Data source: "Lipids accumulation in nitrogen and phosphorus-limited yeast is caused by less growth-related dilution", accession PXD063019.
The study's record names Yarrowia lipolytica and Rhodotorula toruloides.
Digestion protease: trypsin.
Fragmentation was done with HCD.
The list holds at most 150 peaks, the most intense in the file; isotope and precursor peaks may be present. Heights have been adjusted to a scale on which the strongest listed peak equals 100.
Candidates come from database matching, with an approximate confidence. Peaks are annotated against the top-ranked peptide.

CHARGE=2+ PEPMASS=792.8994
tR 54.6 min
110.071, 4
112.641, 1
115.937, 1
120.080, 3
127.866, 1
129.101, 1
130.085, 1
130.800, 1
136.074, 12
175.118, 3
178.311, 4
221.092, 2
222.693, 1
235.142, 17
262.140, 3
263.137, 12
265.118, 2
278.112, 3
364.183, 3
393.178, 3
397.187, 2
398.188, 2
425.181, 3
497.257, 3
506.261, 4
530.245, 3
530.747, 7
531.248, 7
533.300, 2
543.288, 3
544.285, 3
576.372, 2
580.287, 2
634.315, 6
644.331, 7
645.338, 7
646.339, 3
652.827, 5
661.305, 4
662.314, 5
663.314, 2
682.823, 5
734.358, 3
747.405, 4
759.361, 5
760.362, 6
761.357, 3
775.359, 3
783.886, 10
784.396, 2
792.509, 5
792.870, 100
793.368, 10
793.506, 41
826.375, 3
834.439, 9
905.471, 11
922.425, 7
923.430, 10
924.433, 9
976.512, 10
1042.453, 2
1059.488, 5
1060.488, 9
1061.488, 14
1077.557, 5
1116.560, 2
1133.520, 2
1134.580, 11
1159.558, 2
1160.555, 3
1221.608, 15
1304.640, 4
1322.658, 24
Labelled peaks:
  262.140 y2 +DK
  393.178 y3 +M
  506.261 y4 +L
  634.315 y5 +Q
  747.405 y6 +L
  834.439 y7 +S
  905.471 y8 +A
  976.512 y9 +A
  1077.557 y10 +T
  1134.580 y11 +G
  1221.608 y12 +S
  1322.658 y13 +T
  263.137 b2 +VY
  364.183 b3 +T
  129.101 y1-H2O
  130.085 y1-NH3
  1116.560 y11-H2O
  1304.640 y13-H2O
  652.827 y13-H2O++
  734.358 y14-H2O++
  662.314 b7-H2O
  235.142 a2
  783.886 prec-H2O++
  265.118 YT internal
  136.074 immonium Y
  663.314 b7-H2O isotope
Putative IDs:
  VYTSGTAASLQLMDK - 0.99
Mods: none
Chemical formula: C68H113N17O24S
Calculated monoisotopic mass: 1583.7865 Da
Error: -1.4 ppm
Explained intensity: 36%
Backbone bonds with an ion: 12 of 14
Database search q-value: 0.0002
Observed mass: 1583.784 Da